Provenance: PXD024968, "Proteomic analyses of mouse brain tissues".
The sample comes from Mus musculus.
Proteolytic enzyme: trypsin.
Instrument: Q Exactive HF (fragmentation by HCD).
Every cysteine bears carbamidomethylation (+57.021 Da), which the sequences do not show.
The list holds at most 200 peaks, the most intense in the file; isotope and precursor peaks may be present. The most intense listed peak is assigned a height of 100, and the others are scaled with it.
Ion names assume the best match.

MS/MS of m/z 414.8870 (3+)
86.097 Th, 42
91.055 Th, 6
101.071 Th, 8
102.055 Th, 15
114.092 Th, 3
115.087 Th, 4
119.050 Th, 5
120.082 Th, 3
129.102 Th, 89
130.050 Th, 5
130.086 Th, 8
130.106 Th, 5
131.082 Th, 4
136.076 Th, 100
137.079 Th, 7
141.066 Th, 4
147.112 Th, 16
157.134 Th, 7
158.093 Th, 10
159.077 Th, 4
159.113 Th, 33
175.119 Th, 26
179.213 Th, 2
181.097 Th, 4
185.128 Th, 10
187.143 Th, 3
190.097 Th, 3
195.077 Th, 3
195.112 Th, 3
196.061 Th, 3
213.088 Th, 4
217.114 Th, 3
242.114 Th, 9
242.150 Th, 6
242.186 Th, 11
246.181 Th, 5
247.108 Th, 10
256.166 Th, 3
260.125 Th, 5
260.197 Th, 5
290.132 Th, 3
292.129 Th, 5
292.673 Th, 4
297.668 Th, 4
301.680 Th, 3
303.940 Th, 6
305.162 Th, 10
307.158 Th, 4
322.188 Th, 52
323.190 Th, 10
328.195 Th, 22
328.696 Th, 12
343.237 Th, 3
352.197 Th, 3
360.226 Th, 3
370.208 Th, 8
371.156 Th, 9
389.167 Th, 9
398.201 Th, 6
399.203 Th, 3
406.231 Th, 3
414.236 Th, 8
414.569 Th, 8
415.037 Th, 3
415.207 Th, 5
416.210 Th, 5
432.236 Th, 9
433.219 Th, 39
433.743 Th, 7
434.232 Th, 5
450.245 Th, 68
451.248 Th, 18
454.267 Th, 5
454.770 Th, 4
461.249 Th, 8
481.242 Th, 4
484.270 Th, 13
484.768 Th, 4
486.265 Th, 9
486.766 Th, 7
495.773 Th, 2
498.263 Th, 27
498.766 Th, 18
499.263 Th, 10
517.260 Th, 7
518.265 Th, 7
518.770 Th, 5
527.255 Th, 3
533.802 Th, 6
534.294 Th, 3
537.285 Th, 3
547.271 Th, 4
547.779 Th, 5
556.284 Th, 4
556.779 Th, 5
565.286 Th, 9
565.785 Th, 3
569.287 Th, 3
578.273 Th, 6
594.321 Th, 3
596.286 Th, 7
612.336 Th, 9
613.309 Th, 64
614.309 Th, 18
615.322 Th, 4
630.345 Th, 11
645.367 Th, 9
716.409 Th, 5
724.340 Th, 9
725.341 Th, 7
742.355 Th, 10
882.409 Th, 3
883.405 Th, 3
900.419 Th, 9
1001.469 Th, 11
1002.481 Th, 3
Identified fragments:
175.119 → y1
322.188 → y2
450.245 → y3
613.309 → y4
307.158 → y4 2+
742.355 → y5
900.419 → y7
1001.469 → y8
565.286 → y9 2+
242.186 → b2
343.237 → b3
630.345 → b6
158.093 → y1-NH3
305.162 → y2-NH3
432.236 → y3-H2O
433.219 → y3-NH3
217.114 → y3-NH3 2+
596.286 → y4-NH3
724.340 → y5-H2O
882.409 → y7-H2O
556.284 → y9-H2O 2+
242.150 → b5-H2O 2+
612.336 → b6-H2O
131.082 → internal-TG-CO
141.066 → internal-TG-H2O
159.077 → internal-TG
242.114 → internal-TGT-H2O
260.125 → internal-TGT
292.129 → internal-YQ
389.167 → internal-TGTE
86.097 → immonium L/I
101.071 → immonium Q
102.055 → immonium E
120.082 → immonium F
136.076 → immonium Y
137.079 → immonium Y isotope
323.190 → y2 isotope
451.248 → y3 isotope
565.785 → y9 2+ isotope
614.309 → y4 isotope
725.341 → y5-H2O isotope
883.405 → y7-H2O isotope
1002.481 → y8 isotope
Call: LKTGTEYQFR (almost certain, 99%)
Elemental formula: C56H87N15O17 | Theoretical neutral mass: 1241.6404 Da | Explained intensity: 54% | Protein match: Titin (Ttn, A2ASS6) | Taxon: Mus musculus | Residues whose order the peaks leave open: G4-T5